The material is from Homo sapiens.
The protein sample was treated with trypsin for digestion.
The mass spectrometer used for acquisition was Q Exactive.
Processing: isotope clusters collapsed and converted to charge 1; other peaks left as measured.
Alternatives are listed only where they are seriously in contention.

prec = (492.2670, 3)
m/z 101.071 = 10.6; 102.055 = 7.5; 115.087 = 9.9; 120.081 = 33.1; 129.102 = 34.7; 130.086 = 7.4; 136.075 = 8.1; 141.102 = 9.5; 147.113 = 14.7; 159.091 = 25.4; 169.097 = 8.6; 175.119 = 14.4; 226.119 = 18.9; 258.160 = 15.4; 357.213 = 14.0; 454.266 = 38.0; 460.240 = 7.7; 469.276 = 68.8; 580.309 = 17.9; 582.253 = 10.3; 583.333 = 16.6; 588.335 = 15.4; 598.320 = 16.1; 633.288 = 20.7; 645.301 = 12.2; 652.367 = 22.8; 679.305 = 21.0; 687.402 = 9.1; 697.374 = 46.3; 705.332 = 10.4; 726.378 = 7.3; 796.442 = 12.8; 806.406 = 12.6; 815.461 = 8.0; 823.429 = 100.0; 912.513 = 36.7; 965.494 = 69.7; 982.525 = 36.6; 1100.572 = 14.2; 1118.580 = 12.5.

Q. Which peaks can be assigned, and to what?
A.
mz,ion
101.071,Q immonium
102.055,E immonium
129.102,y1-H2O
130.086,y1-NH3
147.113,y1
226.119,internal GPA
357.213,b3
454.266,b4
469.276,y5
580.309,y6-H2O
598.320,y6
652.367,b6
726.378,y7
806.406,y8-NH3
823.429,y8
1100.572,y11-H2O
1118.580,y11

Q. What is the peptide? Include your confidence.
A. KVEPPTPQEPGPAK (prob. 0.99)

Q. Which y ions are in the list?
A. y1, y5, y6, y7, y8 and y11.

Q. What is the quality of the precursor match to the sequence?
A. -2.4 ppm, based on a calculated m/z of 492.2682.